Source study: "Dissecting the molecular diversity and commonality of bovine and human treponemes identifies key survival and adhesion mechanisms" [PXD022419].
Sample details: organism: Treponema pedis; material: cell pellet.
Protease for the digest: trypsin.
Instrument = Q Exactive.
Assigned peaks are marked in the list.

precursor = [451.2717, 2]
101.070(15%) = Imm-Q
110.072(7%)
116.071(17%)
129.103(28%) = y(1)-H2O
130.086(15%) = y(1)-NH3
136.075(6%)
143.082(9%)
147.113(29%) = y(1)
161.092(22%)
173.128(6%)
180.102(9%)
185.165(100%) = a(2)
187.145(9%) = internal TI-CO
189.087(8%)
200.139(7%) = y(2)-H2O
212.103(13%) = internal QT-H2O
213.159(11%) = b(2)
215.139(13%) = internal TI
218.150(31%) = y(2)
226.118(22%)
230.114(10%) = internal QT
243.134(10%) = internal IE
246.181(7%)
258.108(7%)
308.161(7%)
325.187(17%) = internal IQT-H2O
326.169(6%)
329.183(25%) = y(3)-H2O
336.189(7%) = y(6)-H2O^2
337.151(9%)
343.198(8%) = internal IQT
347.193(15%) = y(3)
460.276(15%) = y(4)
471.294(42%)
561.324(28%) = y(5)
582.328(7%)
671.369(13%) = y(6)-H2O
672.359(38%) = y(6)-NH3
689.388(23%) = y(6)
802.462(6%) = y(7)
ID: VIQTIEAK
Assignment confidence: 0.99
Molecular formula: C40H72N10O13; Calculated monoisotopic mass: 900.5280 Da; Error: +0.9 ppm; Explained intensity: 72%; Cleavages seen: 7 of 7; Observed mass: 900.529 Da; Residues whose order the peaks leave open: none